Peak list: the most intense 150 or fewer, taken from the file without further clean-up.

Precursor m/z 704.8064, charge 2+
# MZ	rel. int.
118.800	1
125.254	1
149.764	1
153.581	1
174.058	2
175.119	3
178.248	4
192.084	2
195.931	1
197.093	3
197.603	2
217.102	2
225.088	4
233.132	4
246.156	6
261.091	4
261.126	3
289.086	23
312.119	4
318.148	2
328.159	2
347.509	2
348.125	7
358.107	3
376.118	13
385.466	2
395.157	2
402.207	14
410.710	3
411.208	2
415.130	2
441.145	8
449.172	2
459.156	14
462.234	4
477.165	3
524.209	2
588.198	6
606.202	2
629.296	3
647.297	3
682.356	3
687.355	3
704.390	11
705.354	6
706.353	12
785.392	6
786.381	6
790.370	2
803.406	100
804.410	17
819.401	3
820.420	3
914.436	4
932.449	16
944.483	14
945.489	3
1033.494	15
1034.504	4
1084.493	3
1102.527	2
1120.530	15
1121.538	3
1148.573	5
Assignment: (+26.02)-M(+15.99)DSTEPPFSEAR, 0.90
PTMs: an acetaldehyde adduct on the N-terminus and oxidation on M1; Monoisotopic mass: 1407.5976 Da; Precursor mass error: +0.4 ppm; Cleavages seen: 8 of 11; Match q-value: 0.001; From protein: Elongation factor 1-alpha (eef-1A.1, P53013); Order taken from the database: P6-F8, S9-E10
Labelled peaks:
803.406,y7
289.086,b2
804.410,y7 isotope
932.449,y8
1033.494,y9
1120.530,y10
459.156,b4-H2O
402.207,y7++
376.118,b3
348.125,a3
786.381,y7-NH3
785.392,y7-H2O
246.156,y2
588.198,b5-H2O
225.088,b2-CH4SO
914.436,y8-H2O
261.091,a2
462.234,y4
1034.504,y9 isotope
312.119,b3-CH4SO
175.119,y1
1121.538,y10 isotope
629.296,int. PPFSEA
358.107,b3-H2O
477.165,b4
449.172,a4
1102.527,y10-H2O
174.058,b1

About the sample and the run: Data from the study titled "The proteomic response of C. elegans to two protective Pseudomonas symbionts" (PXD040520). In terms of species, the sample is from Caenorhabditis elegans. Sample details: material: whole body; genotype: wild type; treatment: Escherichia coli OP50 (control); time: 12 h post L4 (young adult); medium: peptone-free medium plates. The protease here was trypsin. Fragmentation was carried out by HCD, with Orbitrap Fusion Lumos as the instrument.